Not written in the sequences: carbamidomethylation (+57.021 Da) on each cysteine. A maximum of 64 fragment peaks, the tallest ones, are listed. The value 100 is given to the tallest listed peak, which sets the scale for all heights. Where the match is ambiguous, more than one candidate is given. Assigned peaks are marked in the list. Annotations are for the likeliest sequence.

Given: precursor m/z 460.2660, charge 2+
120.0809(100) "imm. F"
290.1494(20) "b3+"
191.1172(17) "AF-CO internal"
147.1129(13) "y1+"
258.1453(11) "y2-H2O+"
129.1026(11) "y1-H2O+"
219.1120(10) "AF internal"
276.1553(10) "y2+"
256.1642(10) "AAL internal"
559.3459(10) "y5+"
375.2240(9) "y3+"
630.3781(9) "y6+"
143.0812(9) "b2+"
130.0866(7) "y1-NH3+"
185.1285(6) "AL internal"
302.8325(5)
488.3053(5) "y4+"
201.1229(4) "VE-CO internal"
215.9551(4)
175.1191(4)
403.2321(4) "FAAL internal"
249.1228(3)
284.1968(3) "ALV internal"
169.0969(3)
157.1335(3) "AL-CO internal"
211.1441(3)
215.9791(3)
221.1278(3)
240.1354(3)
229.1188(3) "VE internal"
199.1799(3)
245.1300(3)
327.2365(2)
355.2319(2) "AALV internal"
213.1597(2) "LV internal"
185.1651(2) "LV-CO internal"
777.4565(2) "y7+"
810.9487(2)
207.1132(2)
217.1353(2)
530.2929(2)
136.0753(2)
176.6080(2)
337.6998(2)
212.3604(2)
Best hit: AAFAALVEK (confidence 99%)
Modified residues: none | Formula: C43H70N10O12 | Calculated monoisotopic mass: 918.5175 Da | Error: -0.0 ppm | Protein match: Large ribosomal subunit protein bL20 (rplT, B4ETK9) | Residues: 104-112 | Precursor neutral mass: 918.517 Da

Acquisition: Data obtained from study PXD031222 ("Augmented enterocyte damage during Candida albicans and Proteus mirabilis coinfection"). The study's record names Candida albicans and Proteus mirabilis HI4320. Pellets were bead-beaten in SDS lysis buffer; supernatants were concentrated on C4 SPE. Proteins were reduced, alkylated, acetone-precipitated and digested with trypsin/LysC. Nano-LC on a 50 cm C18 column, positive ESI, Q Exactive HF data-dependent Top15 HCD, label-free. Conditions of this sample: strain: HI4320; medium: KBM cell culture medium; treatment: none (unconditioned medium); time: 5 h. The enzyme used for digestion was trypsin. Instrument: Q Exactive HF.